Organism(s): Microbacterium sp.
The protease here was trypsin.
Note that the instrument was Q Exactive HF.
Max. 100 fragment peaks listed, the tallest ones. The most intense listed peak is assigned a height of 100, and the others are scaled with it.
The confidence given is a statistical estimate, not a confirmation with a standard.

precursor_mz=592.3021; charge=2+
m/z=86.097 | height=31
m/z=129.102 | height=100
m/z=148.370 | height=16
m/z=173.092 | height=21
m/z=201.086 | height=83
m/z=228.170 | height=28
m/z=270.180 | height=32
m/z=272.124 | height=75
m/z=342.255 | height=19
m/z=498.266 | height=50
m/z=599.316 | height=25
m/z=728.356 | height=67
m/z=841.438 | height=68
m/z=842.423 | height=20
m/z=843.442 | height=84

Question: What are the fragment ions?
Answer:
498.266	y4
599.316	y5
728.356	y6
841.438	y7
201.086	b2
272.124	b3
173.092	a2
86.097	L/I immonium

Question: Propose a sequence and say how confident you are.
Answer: AEAALETPPER
Est. probability: 0.99

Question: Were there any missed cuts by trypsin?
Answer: No site was missed.